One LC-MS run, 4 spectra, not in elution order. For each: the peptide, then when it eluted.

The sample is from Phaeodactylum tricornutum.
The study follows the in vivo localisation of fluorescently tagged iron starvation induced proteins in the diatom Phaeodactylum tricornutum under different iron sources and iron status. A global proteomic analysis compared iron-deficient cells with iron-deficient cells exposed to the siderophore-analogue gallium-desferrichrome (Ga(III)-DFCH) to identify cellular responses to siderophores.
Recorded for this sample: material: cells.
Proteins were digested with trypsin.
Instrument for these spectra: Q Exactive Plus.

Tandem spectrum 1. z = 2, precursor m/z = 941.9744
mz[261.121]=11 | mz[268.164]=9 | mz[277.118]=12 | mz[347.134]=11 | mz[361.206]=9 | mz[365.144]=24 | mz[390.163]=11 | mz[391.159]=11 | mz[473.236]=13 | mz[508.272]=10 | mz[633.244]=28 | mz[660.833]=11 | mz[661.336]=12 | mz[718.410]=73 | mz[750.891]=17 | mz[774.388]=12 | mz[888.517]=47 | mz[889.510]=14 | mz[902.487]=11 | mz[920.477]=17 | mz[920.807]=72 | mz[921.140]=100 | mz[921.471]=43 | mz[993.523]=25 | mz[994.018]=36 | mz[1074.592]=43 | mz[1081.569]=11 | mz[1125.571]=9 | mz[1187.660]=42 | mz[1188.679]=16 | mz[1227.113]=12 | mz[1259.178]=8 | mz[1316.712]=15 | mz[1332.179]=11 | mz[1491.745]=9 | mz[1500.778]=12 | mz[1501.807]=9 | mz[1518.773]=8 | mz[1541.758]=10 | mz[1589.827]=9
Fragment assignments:
y6	718.41
y8	888.52
y9	1074.59
y10	1187.66
b3	365.14
y12-H2O 2+	750.89
y11	1316.71
int(PLFD)	473.24
y12-H2O	1500.78
b3-H2O	347.13
y4	508.27
y3	361.21
int(GLP)	268.16
y12	1518.77
Best candidate: NSYW(ox)ELWGLPLFDVK [0.90]
tR = 90.7 min

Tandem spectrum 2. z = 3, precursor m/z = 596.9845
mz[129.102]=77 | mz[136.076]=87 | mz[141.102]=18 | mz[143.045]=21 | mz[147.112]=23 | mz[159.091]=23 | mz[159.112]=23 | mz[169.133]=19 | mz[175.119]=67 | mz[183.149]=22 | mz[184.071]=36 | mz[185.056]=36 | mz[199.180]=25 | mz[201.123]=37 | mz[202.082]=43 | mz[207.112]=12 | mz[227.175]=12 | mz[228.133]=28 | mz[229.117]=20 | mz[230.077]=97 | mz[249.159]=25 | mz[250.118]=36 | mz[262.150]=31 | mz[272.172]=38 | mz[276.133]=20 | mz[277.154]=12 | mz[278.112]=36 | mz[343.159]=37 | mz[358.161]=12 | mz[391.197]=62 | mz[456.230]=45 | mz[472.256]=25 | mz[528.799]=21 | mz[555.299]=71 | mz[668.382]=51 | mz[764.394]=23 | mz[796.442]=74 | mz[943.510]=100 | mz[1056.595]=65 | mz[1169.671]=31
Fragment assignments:
y7	943.51
b2	230.08
imm Y	136.08
y6	796.44
y4	555.30
y1	175.12
y8	1056.60
int(INY)	391.20
y5	668.38
y3	456.23
a2	202.08
int(DI-CO)	201.12
b3	343.16
int(NY-CO)	250.12
int(NY)	278.11
y2	262.15
y9	1169.67
int(IN)	228.13
int(LL-CO)	199.18
y7 2+	472.26
int(YL-CO)	249.16
b12 2+	764.39
y8 2+	528.80
int(FQ)	276.13
int(DI)	229.12
int(LL)	227.18
int(YL)	277.15
Best candidate: NDINYLLFQIVH(cam)SR [0.90]
tR = 69.1 min

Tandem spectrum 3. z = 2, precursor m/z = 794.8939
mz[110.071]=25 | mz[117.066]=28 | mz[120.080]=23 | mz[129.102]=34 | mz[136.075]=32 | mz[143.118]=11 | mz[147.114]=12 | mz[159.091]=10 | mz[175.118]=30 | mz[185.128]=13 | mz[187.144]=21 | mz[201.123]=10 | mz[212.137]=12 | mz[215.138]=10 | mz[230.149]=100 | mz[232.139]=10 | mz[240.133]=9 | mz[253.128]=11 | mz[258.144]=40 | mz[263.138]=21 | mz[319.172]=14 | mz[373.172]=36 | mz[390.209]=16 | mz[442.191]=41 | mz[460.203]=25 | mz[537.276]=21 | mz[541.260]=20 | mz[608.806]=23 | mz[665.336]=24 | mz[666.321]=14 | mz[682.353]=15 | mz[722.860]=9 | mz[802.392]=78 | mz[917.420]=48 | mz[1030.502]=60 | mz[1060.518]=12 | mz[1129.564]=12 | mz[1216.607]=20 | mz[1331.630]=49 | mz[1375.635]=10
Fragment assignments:
a2	230.15
y7	802.39
y9	1030.50
y12	1331.63
y8	917.42
b4-H2O	442.19
b2	258.14
b3	373.17
y1	175.12
a1	117.07
b4	460.20
imm H	110.07
y6	665.34
imm F	120.08
y11 2+	608.81
y5	537.28
b5-H2O	541.26
y11	1216.61
y4	390.21
y3	319.17
y12 2+	666.32
y10	1129.56
y2	232.14
y13 2+	722.86
b2-H2O	240.13
Best candidate: (cam)-SLDSVLDHQFASGR [0.85]
tR = 46.2 min

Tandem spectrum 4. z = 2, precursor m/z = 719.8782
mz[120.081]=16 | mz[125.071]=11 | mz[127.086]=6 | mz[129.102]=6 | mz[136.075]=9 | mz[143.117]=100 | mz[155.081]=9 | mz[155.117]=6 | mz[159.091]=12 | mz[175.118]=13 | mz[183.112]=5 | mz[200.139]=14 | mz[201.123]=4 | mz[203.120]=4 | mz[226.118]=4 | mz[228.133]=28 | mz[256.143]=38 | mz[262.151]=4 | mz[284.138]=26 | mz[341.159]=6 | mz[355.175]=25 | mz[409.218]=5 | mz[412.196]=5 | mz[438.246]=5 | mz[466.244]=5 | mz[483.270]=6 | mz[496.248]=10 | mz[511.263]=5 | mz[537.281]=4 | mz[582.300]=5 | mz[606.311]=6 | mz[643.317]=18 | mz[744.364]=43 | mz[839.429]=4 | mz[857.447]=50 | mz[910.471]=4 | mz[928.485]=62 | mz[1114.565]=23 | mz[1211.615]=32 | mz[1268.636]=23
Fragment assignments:
a1	143.12
y8	928.49
y7	857.45
y6	744.36
int(PW-CO)	256.14
y10	1211.62
b2	228.13
int(PW)	284.14
int(PWA)	355.18
y11	1268.64
y9	1114.57
y5	643.32
imm F	120.08
a2	200.14
y1	175.12
imm W	159.09
y4	496.25
int(GP)	155.08
int(GPW)	341.16
y10 2+	606.31
a4	483.27
int(GP-CO)	127.09
int(GPWA)	412.20
b4	511.26
y3	409.22
b5	582.30
y8-H2O	910.47
y2	262.15
y7-H2O	839.43
Best candidate: (cam)-LGPWALTFSFSR [0.85]
tR = 77.7 min